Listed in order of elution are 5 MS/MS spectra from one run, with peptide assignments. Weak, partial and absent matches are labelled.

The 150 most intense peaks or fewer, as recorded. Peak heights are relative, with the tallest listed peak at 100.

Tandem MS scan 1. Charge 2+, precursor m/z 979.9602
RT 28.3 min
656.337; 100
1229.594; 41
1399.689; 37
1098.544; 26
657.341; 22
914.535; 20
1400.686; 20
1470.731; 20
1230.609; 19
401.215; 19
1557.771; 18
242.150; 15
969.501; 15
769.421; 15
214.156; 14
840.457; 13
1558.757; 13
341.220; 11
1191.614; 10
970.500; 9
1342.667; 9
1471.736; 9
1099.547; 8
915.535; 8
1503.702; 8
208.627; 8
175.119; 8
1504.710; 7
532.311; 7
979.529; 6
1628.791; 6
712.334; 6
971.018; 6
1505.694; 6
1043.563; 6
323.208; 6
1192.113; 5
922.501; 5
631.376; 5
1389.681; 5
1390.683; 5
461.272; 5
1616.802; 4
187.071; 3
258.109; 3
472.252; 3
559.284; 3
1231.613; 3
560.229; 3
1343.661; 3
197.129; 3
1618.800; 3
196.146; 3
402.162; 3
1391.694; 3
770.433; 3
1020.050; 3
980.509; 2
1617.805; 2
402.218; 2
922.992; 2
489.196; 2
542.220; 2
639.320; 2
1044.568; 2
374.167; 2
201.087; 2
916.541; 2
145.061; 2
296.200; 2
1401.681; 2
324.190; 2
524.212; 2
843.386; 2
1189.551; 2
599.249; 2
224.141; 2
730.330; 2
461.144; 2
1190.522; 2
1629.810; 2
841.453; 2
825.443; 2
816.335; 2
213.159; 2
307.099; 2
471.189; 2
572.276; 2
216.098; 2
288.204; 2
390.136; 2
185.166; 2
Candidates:
* GSGEASAGLMEEALPSAPER	99%
Modifications: none
Theoretical neutral mass: 1957.9051 Da
Source protein: Prolyl hydroxylase EGLN2 (EGLN2, Q96KS0)
Assignments: y1 175.119, y3 401.215, y4 472.252, y5 559.284, y6 656.337, y7 769.421, y8 840.457, y9 969.501, y10 1098.544, y11 1229.594, y12 1342.667, y13 1399.689, y14 1470.731, y15 1557.771, y16 1628.791, b2 145.061, b5 402.162, b6 489.196, b7 560.229, b6-H2O 471.189, b7-H2O 542.220, b8-H2O 599.249, a5 374.167, internal GE 187.071, internal EA 201.087, internal SAG 216.098, internal AGL 242.150, internal GEA 258.109, internal MEE 390.136, y3 isotope 402.218, y6 isotope 657.341, y8 isotope 841.453, y9 isotope 970.500, y10 isotope 1099.547, y12 isotope 1343.661, y13 isotope 1400.686, y13 2nd isotope 1401.681, y14 isotope 1471.736

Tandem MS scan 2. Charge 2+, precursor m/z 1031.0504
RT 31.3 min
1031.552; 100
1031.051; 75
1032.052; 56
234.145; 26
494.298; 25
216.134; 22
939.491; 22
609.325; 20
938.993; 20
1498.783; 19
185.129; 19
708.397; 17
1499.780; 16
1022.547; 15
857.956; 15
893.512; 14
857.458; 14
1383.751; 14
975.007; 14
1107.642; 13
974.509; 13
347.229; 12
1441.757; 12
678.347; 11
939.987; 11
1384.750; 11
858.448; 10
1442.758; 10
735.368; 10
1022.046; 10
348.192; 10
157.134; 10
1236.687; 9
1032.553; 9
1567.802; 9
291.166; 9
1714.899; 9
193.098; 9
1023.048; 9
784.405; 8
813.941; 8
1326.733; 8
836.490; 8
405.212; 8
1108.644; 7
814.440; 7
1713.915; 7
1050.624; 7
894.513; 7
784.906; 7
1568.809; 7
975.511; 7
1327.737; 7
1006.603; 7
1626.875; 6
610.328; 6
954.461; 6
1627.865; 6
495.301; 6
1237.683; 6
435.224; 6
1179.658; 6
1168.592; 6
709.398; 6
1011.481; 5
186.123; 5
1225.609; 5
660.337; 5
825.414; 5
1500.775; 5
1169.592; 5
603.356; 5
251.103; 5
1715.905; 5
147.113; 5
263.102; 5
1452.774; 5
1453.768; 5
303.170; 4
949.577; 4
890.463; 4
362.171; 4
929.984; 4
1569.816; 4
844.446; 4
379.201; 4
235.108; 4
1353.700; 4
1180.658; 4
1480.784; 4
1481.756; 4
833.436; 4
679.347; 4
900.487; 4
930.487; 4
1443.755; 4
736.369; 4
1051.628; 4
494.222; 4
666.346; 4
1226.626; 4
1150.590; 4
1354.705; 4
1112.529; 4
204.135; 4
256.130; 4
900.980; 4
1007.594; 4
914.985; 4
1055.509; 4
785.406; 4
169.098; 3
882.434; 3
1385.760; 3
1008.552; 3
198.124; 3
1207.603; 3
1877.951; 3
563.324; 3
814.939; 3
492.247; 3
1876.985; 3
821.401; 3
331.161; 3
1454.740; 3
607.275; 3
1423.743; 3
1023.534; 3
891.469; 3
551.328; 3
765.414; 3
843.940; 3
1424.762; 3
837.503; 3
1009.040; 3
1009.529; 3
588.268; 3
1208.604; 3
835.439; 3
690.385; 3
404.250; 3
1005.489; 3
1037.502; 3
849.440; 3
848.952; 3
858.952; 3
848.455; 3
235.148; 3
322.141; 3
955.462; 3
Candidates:
* IAYSKDFETLK[Carbamidomethyl]VDFLSK	60%
* IAYSKDFE[Carbamidomethyl]TLKVDFLSK	10%
* something else	30%
Assignments for the leading candidate: y1 147.113, y2 234.145, y3 347.229, y4 494.298, y5 609.325, y6 708.397, y7 893.512, y8 1006.603, y9 1107.642, y10 1236.687, y11 1383.751, y12 1498.783, y13 1626.875, y13++ 813.941, y14 1713.915, y14++ 857.458, y15 1876.985, y15++ 938.993, y16++ 974.509, b2 185.129, b3 348.192, b4 435.224, b5 563.324, b6 678.347, b7 825.414, b8 954.461, b9 1055.509, b10 1168.592, b11 1353.700, b12 1452.774, b13 1567.802, b13++ 784.405, y2-H2O 216.134, y6-H2O 690.385, y12-NH3 1481.756, y14-H2O++ 848.455, y15-H2O++ 929.984, b6-H2O 660.337, b9-H2O 1037.502, b10-H2O 1150.590, a2 157.134, p-H2O++ 1022.046, p-NH3++ 1022.547, p++ 1031.051, internal AY 235.108, internal YS 251.103, internal DF 263.102, internal AYS 322.141, internal SKD 331.161, internal VDF 362.171, internal YSK 379.201, internal YSKD 494.222, y2 isotope 235.148, y4 isotope 495.301, y5 isotope 610.328, b6 isotope 679.347, y6 isotope 709.398, b13++ isotope 784.906, b13++ 2nd isotope 785.406, y13++ isotope 814.440, y13++ 2nd isotope 814.939, y14-H2O++ isotope 848.952, y14++ isotope 857.956, y7 isotope 894.513, y15-H2O++ isotope 930.487, y15++ isotope 939.491, y15++ 2nd isotope 939.987, b8 isotope 955.462, y16++ isotope 975.007, y16++ 2nd isotope 975.511, p-NH3++ isotope 1023.048, p++ isotope 1031.552, p++ 2nd isotope 1032.052, p++ 3rd isotope 1032.553, y9 isotope 1108.644, b10 isotope 1169.592, y10 isotope 1237.683, b11 isotope 1354.705, y11 isotope 1384.750, y11 2nd isotope 1385.760, b12 isotope 1453.768, y12 isotope 1499.780, y12 2nd isotope 1500.775, b13 isotope 1568.809, b13 2nd isotope 1569.816, y13 isotope 1627.865

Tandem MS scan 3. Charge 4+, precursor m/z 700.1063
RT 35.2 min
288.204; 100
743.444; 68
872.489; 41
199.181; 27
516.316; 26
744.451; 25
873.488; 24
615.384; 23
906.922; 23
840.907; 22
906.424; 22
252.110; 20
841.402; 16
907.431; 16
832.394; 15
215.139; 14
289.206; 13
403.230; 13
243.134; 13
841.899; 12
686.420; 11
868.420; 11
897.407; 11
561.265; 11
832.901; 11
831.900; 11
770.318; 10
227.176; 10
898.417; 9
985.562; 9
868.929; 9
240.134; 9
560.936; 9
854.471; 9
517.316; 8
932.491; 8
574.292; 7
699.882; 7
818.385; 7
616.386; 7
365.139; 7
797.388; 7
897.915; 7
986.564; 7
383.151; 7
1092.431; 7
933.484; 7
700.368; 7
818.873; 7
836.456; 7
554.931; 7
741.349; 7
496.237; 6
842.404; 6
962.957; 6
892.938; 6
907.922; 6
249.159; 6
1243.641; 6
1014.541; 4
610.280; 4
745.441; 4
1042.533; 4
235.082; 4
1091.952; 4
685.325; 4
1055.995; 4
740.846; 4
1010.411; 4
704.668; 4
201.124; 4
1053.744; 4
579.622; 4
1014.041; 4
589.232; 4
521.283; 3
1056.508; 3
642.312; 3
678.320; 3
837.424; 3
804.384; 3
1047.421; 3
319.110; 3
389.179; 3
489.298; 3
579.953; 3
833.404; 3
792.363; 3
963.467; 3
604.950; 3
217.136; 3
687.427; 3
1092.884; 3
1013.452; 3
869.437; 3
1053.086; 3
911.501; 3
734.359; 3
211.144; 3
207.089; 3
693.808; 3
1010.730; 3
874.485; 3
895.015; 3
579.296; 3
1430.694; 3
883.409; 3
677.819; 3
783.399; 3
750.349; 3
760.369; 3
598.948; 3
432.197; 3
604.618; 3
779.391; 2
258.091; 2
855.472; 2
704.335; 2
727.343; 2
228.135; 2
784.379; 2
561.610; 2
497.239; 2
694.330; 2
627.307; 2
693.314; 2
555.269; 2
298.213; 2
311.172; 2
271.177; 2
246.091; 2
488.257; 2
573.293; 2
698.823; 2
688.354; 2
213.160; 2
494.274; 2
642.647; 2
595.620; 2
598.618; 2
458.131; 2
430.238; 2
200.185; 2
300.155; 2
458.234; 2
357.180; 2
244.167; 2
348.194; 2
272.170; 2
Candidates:
* HNMLGGC[Carbamidomethyl]PKERAEISMLEGAVLDIR picked at isotope +1	99%
Modifications: carbamidomethylation on C7
Theoretical neutral mass: 2795.3881 Da
Source protein: Glutathione S-transferase class-mu 26 kDa isozyme (P08515)
Assignments: y2 288.204, y3 403.230, y4 516.316, y5 615.384, y6 686.420, y7 743.444, y8 872.489, y9 985.562, y18++ 1014.041, b2 252.110, b3 383.151, b4 496.237, b6 610.280, b7 770.318, b13++ 740.846, b14++ 797.388, b15++ 840.907, b15+++ 560.936, b16++ 906.424, b16+++ 604.618, b17++ 962.957, b17+++ 642.312, b18+++ 685.325, b19++ 1055.995, b19+++ 704.335, y2-NH3 271.177, y8-H2O 854.471, b2-NH3 235.082, b3-H2O 365.139, b15-H2O++ 831.900, b15-NH3++ 832.394, b16-H2O++ 897.407, internal IS 201.124, internal VL 213.160, internal EI-CO 215.139, internal LGG 228.135, internal EI 243.134, internal NM 246.091, internal C[Carbamidomethyl]P 258.091, internal LEG 300.155, internal EGAV 357.180, y2 isotope 289.206, b4 isotope 497.239, y4 isotope 517.316, b16+++ isotope 604.950, y5 isotope 616.386, b17+++ isotope 642.647, y6 isotope 687.427, b19+++ isotope 704.668, b13++ isotope 741.349, y7 isotope 744.451, b15-NH3++ isotope 832.901, b15-NH3++ 2nd isotope 833.404, b15++ isotope 841.402, b15++ 2nd isotope 841.899, b15++ 3rd isotope 842.404, y8-H2O isotope 855.472, y8 isotope 873.488, y8 2nd isotope 874.485, b16-H2O++ isotope 897.915, b16-H2O++ 2nd isotope 898.417, b16++ isotope 906.922, b16++ 2nd isotope 907.431, b17++ isotope 963.467, y9 isotope 986.564, y18++ isotope 1014.541

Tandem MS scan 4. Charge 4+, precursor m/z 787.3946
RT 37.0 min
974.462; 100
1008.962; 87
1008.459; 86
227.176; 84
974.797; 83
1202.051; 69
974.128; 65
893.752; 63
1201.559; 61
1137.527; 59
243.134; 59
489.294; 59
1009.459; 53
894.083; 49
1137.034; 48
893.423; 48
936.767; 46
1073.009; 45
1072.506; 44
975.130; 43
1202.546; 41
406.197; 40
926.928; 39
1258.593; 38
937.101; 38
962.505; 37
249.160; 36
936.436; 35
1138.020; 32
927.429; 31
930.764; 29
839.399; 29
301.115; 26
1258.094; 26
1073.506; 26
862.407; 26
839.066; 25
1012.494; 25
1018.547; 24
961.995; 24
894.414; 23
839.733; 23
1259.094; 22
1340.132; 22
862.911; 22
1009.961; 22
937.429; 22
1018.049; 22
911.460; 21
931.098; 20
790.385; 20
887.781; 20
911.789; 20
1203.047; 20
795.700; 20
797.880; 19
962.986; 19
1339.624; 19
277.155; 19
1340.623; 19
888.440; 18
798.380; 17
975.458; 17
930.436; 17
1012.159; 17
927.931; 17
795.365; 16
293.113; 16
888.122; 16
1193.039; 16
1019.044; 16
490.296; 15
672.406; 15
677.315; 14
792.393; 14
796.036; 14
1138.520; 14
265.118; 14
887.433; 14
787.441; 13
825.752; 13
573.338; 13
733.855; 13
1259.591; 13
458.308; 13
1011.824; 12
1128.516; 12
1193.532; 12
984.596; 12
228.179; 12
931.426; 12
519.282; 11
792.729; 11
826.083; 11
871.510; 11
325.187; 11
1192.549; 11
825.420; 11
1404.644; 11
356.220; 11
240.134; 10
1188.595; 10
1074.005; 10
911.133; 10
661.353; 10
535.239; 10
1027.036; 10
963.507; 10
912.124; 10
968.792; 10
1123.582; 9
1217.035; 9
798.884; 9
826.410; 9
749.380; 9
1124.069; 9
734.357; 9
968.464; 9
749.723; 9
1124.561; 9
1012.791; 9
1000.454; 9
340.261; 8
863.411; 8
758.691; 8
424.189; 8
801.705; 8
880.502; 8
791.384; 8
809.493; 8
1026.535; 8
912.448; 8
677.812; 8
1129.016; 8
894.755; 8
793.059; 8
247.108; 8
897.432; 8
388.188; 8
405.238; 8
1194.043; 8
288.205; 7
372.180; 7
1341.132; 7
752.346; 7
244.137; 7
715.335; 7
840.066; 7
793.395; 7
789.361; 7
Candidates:
* GDQIAWVEGHEPGC[Carbamidomethyl]RSIGALMAHVDAVIR picked at isotope +2	90%
Modifications: carbamidomethylation on C14
Theoretical neutral mass: 3143.5393 Da
Source protein: Prolyl hydroxylase EGLN2 (EGLN2, Q96KS0)
Assignments: y2 288.205, y4 458.308, y5 573.338, y6 672.406, y7++ 405.238, y8 880.502, y18++ 961.995, y19++ 1026.535, y21++ 1123.582, y21+++ 749.380, y22+++ 792.393, y23+++ 825.420, y24+++ 887.433, y25+++ 911.133, b3 301.115, y22+++ isotope 792.729, y22+++ 2nd isotope 793.059, y22+++ 3rd isotope 793.395, y23+++ isotope 825.752, y23+++ 2nd isotope 826.083, y23+++ 3rd isotope 826.410, y25+++ isotope 911.460, y25+++ 2nd isotope 911.789, y25+++ 3rd isotope 912.124, y19++ isotope 1027.036

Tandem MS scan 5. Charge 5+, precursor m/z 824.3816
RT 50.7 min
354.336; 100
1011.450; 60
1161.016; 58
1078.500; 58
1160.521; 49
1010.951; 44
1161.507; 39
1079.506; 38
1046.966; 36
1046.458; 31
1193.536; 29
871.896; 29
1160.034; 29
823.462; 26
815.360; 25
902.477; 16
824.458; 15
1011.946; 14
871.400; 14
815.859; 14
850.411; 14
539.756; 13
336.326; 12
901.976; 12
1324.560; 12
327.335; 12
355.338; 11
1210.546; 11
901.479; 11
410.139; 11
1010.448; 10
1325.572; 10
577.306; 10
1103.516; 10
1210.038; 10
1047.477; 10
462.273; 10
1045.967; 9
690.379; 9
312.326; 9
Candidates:
* TYLN[Deamidated]GDHVTHPDFMLYDALDVVLYMDPMC[Carbamidomethyl]LDAFPK	70%
* something else	30%
Assignments: y4 462.273, y5 577.306, y6 690.379, y7 850.411, y9 1078.500, y9++ 539.756, y10 1193.536, y11 1324.560, b14++ 815.360, b15++ 871.896, b17++ 1010.951, b18++ 1046.458, b20++ 1160.521, b21++ 1210.038, internal YMD 410.139, b14++ isotope 815.859, b17++ isotope 1011.450, b17++ 2nd isotope 1011.946, b18++ isotope 1046.966, b18++ 2nd isotope 1047.477, y9 isotope 1079.506, b20++ isotope 1161.016, b21++ isotope 1210.546, y11 isotope 1325.572

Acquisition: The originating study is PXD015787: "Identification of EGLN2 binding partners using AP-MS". Species: Homo sapiens. GST pull-down from cell lysates; proteins reduced, alkylated and trypsin-digested overnight; peptides desalted and analysed by nanoLC-MS/MS on Easy nLC 1000 coupled to Q Exactive HF. The sample: material: cell lysate GST pull-down; extract: GST affinity purification, tryptic peptides. The protease used was trypsin. Fragmentation method: HCD.